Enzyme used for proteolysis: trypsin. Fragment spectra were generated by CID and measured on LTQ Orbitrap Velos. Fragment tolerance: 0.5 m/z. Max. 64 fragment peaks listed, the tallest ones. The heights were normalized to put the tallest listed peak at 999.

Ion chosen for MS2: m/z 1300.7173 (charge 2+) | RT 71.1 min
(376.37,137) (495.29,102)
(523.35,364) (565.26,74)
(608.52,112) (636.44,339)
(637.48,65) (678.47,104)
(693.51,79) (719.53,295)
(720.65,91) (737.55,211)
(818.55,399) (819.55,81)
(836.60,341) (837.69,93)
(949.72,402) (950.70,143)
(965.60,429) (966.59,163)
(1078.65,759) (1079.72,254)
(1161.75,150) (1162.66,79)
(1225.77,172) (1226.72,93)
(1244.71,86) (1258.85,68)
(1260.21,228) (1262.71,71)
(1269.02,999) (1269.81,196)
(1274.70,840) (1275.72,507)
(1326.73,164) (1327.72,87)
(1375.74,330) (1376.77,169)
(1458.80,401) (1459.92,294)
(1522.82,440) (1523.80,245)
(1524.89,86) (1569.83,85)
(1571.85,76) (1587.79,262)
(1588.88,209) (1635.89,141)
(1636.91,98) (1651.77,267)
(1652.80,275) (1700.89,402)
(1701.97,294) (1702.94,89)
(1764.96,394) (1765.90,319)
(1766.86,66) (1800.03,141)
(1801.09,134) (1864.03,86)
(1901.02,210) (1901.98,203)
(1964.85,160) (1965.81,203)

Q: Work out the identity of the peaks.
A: 565.26 -> y(4), 678.47 -> y(5) +I, 965.60 -> y(8) +GTE, 1274.70 -> y(11) +PVL, 1375.74 -> y(12) +T, 1522.82 -> y(13) +M[Oxidation], 1651.77 -> y(14) +E, 1764.96 -> y(15) +L, 1864.03 -> y(16) +V, 376.37 -> b(1) +[iTRAQ8plex]-A, 523.35 -> b(2) +F, 636.44 -> b(3) +I, 737.55 -> b(4) +T, 836.60 -> b(5) +V, 949.72 -> b(6) +L, 1225.77 -> b(8) +EM[Oxidation], 1326.73 -> b(9) +T, 1635.89 -> b(12) +PVL, 719.53 -> b(4)-H2O, 818.55 -> b(5)-H2O, 495.29 -> a(2), 608.52 -> a(3), 1078.65 -> y(9) or b(7), 637.48 -> b(3) M+1, 720.65 -> b(4)-H2O M+1, 819.55 -> b(5)-H2O M+1, 837.69 -> b(5) M+1, 950.70 -> b(6) M+1, 966.59 -> y(8) M+1, 1226.72 -> b(8) M+1, 1275.72 -> y(11) M+1, 1327.72 -> b(9) M+1, 1376.77 -> y(12) M+1, 1523.80 -> y(13) M+1, 1636.91 -> b(12) M+1, 1652.80 -> y(14) M+1, 1765.90 -> y(15) M+1

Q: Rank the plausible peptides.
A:
* [iTRAQ8plex]-AFITVLEM[Oxidation]TPVLGTEIINYR	99%

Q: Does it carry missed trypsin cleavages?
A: Zero.

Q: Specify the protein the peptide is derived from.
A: Gephyrin (Gphn, Q03555, Rattus norvegicus), residues 361 to 380.

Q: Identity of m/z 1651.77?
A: m/z 1651.77 is due to y(14), that is, the last 14 residues (EMTPVLGTEIINYR), charge 1+.

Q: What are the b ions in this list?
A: b1, b2, b3, b4, b5, b6, b8, b9 and b12.